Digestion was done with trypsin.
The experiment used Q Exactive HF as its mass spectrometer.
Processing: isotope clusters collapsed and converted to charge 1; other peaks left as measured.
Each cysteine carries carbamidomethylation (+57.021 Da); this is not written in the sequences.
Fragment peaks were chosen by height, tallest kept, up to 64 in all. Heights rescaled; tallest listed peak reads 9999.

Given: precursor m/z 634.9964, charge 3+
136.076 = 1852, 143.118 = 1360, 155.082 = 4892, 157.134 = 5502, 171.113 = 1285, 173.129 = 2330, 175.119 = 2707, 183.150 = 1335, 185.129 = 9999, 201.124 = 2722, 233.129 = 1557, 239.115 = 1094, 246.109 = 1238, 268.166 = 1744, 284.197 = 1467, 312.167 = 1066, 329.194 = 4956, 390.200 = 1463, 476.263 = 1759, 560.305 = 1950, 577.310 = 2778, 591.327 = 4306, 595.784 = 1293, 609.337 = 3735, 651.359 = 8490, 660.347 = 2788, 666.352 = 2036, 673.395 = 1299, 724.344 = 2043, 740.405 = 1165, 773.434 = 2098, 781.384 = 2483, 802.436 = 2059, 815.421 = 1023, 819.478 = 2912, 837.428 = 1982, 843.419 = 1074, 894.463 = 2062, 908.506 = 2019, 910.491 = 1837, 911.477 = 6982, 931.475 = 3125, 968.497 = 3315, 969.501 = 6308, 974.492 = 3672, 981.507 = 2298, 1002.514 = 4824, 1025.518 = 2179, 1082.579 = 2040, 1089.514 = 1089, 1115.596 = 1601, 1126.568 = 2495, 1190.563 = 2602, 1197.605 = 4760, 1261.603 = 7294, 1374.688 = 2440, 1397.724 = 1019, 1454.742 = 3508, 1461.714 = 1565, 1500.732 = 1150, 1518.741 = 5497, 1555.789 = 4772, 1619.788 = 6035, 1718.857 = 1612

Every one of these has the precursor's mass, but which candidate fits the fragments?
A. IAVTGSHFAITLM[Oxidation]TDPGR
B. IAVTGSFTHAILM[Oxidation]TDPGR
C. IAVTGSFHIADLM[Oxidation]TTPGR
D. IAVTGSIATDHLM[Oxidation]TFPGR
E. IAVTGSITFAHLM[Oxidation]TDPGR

Answer: D
The number of matched b and y ions is 10 for A, 10 for B, 9 for C, 18 for D and 10 for E.

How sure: 0.99
Ion assignments: 175.119: y1; 329.194: y3; 476.263: y4; 577.310: y5; 724.344: y6; 837.428: y7; 974.492: y8; 1089.514: y9; 1190.563: y10; 595.784: y10++; 1261.603: y11; 1374.688: y12; 1461.714: y13; 1518.741: y14; 1619.788: y15; 1718.857: y16; 185.129: b2; 284.197: b3; 312.167: y3-NH3; 660.347: y6-CH4SO; 773.434: y7-CH4SO; 910.491: y8-CH4SO; 1025.518: y9-CH4SO; 1126.568: y10-CH4SO; 1197.605: y11-CH4SO; 1397.724: y13-CH4SO; 1454.742: y14-CH4SO; 1500.732: y14-H2O; 1555.789: y15-CH4SO; 911.477: b10-H2O; 157.134: a2; 143.118: internal AV-CO; 155.082: internal PG; 171.113: internal AV; 173.129: internal VT-CO; 201.124: internal VT; 246.109: internal TGS